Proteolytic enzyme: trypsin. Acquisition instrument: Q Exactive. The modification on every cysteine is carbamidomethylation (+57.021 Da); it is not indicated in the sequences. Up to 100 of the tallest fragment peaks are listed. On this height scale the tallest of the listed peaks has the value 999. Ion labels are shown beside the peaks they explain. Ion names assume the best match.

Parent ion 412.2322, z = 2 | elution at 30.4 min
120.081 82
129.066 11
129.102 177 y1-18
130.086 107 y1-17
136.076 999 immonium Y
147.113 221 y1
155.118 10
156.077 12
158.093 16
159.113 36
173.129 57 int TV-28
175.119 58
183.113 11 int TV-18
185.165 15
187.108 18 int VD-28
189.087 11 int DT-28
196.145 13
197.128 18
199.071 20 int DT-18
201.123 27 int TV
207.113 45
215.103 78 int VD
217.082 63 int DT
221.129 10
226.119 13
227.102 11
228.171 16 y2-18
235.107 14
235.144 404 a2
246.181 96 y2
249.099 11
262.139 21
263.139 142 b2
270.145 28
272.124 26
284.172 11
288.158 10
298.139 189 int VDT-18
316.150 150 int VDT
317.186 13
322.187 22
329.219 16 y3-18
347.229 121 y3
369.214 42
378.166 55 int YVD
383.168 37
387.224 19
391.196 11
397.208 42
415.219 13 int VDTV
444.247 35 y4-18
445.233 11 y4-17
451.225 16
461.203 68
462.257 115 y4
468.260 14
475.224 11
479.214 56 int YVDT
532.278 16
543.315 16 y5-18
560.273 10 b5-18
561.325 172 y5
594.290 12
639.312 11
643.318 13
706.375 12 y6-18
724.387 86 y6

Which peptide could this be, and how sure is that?
VYVDTVK
Estimated probability: 99%

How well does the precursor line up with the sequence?
Calculated m/z: 412.2316; error: +1.4 ppm.

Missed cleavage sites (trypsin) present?
No missed cleavages.

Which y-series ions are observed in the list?
y1, y2, y3, y4, y5 and y6.